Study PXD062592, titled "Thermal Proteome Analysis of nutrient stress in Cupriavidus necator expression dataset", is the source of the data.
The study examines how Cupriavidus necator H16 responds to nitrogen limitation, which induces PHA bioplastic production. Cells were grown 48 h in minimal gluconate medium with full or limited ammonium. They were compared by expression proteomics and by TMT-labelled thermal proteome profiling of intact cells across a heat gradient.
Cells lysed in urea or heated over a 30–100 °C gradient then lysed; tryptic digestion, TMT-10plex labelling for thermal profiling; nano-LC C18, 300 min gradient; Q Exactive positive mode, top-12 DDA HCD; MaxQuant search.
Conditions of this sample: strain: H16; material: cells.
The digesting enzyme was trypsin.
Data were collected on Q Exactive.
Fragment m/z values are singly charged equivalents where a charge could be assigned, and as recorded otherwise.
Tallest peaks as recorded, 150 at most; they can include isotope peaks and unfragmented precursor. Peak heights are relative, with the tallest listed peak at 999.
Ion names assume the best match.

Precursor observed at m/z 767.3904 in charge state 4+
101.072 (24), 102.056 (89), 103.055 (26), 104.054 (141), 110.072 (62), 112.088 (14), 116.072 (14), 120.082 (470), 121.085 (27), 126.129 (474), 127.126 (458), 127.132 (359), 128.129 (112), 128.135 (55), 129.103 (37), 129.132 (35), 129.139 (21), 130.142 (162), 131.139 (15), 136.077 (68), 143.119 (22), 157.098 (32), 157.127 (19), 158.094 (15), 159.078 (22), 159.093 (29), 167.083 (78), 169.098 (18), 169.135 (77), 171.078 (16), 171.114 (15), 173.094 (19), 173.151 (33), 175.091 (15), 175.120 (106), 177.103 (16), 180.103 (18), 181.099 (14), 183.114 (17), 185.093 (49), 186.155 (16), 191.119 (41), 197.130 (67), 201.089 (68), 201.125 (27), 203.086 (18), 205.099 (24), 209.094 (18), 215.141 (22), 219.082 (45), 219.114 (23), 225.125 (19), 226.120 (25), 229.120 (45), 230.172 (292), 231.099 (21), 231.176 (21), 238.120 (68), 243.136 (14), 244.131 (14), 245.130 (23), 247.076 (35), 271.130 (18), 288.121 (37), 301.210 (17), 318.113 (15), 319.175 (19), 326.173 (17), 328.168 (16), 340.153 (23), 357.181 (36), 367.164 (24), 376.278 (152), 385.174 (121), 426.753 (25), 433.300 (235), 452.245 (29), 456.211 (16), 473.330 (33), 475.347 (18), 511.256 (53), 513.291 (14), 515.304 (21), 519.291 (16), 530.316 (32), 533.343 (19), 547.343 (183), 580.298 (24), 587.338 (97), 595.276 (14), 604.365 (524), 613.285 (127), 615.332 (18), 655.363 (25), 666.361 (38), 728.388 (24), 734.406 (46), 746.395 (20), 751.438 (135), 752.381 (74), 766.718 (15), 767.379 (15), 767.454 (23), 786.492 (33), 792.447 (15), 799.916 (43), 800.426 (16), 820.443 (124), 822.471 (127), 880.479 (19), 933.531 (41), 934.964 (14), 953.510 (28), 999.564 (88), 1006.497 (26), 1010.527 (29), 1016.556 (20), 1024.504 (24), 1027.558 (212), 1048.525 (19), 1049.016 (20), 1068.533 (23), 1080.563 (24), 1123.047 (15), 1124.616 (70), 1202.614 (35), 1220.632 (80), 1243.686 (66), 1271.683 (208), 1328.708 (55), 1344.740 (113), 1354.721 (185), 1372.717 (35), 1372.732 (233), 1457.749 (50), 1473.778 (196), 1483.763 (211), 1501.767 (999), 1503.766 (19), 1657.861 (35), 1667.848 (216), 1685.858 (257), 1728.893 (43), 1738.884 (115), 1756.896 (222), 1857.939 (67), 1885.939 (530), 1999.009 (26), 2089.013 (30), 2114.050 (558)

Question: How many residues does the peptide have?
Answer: Number of residues: 23.

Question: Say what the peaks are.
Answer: [(102.056, "Imm-E"), (104.054, "Imm-M"), (112.088, "Imm-R-NH3"), (120.082, "Imm-F"), (121.085, "Imm-F isotope"), (126.129, "tag reporter"), (127.126, "tag reporter"), (127.132, "tag reporter"), (128.129, "tag reporter"), (128.135, "tag reporter"), (129.132, "tag reporter"), (129.139, "tag reporter"), (130.142, "tag reporter"), (131.139, "tag reporter"), (136.077, "Imm-Y"), (157.098, "internal PS-CO"), (159.078, "internal SA"), (167.083, "internal PS-H2O"), (173.094, "internal AE-CO"), (175.091, "internal MA-CO"), (177.103, "internal FG-CO"), (185.093, "internal PS"), (191.119, "internal AF-CO"), (201.089, "internal AE"), (201.125, "internal ID-CO"), (203.086, "internal MA"), (205.099, "internal FG"), (215.141, "internal EI-CO"), (219.082, "internal DM-CO"), (219.114, "internal AF"), (225.125, "internal EI-H2O"), (229.120, "internal ID"), (230.172, "tag ion"), (231.099, "internal TE"), (231.176, "tag ion isotope"), (243.136, "internal EI"), (245.130, "internal FP"), (247.076, "internal DM"), (288.121, "internal SAE"), (318.113, "internal DMA"), (376.278, "y1+"), (385.174, "internal EPSA"), (433.300, "y2+"), (530.316, "y3-NH3+"), (533.343, "b2+"), (547.343, "y3+"), (587.338, "y4-NH3+"), (604.365, "y4+"), (613.285, "internal PSAEID"), (734.406, "y5-NH3+"), (751.438, "y5+"), (799.916, "b11++"), (822.471, "y6+"), (934.964, "b14-NH3++"), (953.510, "y7+"), (999.564, "a6+"), (1010.527, "b6-NH3+"), (1027.558, "b6+"), (1048.525, "b16-H2O++"), (1068.533, "y8+"), (1123.047, "b17++"), (1124.616, "b7+"), (1243.686, "a8+"), (1271.683, "b8+"), (1344.740, "a9+"), (1354.721, "b9-H2O+"), (1372.732, "b9+"), (1473.778, "a10+"), (1483.763, "b10-H2O+"), (1501.767, "b10+"), (1657.861, "a12+"), (1667.848, "b12-H2O+"), (1685.858, "b12+"), (1728.893, "a13+"), (1738.884, "b13-H2O+"), (1756.896, "b13+"), (1857.939, "a14+"), (1885.939, "b14+"), (1999.009, "b15+"), (2114.050, "b16+")]

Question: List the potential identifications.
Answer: (tmt)-FRPSYFPFTEPSAEIDMAFGNGK(tmt)
Chance of being right: 99%
Other contenders: -

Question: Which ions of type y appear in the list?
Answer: y1, y2, y3, y4, y5, y6, y7 and y8.

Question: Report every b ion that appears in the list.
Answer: b2, b6, b7, b8, b9, b10, b11, b12, b13, b14, b15, b16 and b17.

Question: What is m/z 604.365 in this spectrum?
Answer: The ion y4+ gives the peak at m/z 604.365; it corresponds to the last 4 residues (GNGK), charge 1+.